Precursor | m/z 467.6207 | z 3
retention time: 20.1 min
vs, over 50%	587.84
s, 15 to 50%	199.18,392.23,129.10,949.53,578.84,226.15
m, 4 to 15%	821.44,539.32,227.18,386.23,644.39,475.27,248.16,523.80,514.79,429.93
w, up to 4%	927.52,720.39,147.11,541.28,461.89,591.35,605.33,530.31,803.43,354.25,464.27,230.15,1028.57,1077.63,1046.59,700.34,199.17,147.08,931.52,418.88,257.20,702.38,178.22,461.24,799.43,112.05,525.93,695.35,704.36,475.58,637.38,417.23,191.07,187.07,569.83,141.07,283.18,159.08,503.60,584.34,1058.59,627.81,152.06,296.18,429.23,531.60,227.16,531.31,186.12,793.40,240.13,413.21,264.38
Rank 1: LLPKKTESQKTK, probability 99%
Monoisotopic mass: 1399.8399 Da | Error: +0.3 ppm | Bond coverage: 9 of 11 | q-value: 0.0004 | Protein's organism: Homo sapiens | Neutral mass: 1399.840 Da
Annotation: y1-H2O = 129.10 | y1 = 147.11 | a2 = 199.18 | internal-PK = 226.15 | b2 = 227.18 | y2-H2O = 230.15 | y2 = 248.16 | internal-KK = 257.20 | y5++ = 296.18 | internal-PKK = 354.25 | y10+++ = 392.23 | y11+++ = 429.93 | y8++ = 475.27 | y9-H2O++ = 530.31 | y9++ = 539.32 | y10-H2O++ = 578.84 | internal-PKKTE = 584.34 | y10++ = 587.84 | y5 = 591.35 | y11++ = 644.39 | y6-H2O = 702.38 | y6 = 720.39 | y7-H2O = 803.43 | y7 = 821.44 | y8-H2O = 931.52 | y8 = 949.53 | y9 = 1077.63

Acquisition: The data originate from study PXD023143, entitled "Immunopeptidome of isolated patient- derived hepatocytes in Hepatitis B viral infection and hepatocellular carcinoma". In terms of species, the sample is from Homo sapiens. Sample details: extract: HLA-I bound peptides (immunoprecipitation). A protease was not used on the sample before the peptides were measured. MS instrument: Orbitrap Fusion Lumos | fragmentation: HCD.